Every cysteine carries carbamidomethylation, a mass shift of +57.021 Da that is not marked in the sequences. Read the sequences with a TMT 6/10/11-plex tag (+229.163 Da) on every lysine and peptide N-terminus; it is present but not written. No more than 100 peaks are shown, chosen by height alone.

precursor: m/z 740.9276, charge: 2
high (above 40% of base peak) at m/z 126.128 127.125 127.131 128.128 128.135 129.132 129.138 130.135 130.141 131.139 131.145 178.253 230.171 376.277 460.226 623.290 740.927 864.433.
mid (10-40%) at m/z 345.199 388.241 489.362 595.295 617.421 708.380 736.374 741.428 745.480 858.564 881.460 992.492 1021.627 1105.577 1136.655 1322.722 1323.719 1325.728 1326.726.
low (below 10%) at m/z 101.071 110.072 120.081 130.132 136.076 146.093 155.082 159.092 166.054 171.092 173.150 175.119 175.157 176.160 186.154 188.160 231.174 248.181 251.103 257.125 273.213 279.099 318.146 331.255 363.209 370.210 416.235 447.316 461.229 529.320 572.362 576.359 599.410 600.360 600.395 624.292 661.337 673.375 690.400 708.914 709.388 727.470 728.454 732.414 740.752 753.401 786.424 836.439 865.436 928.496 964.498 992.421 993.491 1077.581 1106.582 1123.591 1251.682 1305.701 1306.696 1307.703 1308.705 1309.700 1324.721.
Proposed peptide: DDYIQQLK (secure)
Modifications: only the fixed ones | Molecular formula: C61[13C]8H111N13[15N]2O20 | Theoretical neutral mass: 1479.8339 Da | Protein match: Uncharacterized protein (Dhaf_0629, B8FV49) | Position in protein: 222-229 | Taxon: Desulfitobacterium hafniense
Annotation: y1 +K = 376.277, y2 +L = 489.362, y3 +Q = 617.421, y4 +Q = 745.480, y5 +I = 858.564, y6 +Y = 1021.627, y7 +D = 1136.655, b1 +D = 345.199, b2 +D = 460.226, b3 +Y = 623.290, b4 +I = 736.374, b5 +Q = 864.433, b6 +Q = 992.492, b7 +L = 1105.577, y3-H2O = 599.410, y3-NH3 = 600.395, y4-H2O = 727.470, y4-NH3 = 728.454, a3 = 595.295, a4 = 708.380, a5 = 836.439, a6 = 964.498, a7 = 1077.581, precursor-NH3^2 = 732.414, precursor^2 = 740.927, internal DY-CO = 251.103, internal QQ = 257.125, internal DY = 279.099, internal IQQ = 370.210, immonium Q = 101.071, immonium Y = 136.076, cleaved tag = 230.171, reporter = 126.128, reporter = 127.125, reporter = 127.131, reporter = 128.128, reporter = 128.135, reporter = 129.132, reporter = 129.138, reporter = 130.132, reporter = 130.135, reporter = 130.141, reporter = 131.139, reporter = 131.145, cleaved tag iso1 = 231.174, b2 iso1 = 461.229, b3 iso1 = 624.292, a4 iso1 = 709.388, precursor^2 iso1 = 741.428, b5 iso1 = 865.436, b6 iso1 = 993.491, b7 iso1 = 1106.582

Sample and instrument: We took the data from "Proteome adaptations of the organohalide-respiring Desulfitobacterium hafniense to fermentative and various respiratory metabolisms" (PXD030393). Sample organism: Desulfitobacterium hafniense DCB-2. Experimental condition: strain: DCB-2; material: cells; extract: OFF-Gel peptide fraction; fraction: 01. Digest: trypsin. Tandem mass spectra were obtained on Orbitrap Fusion Lumos by means of HCD fragmentation.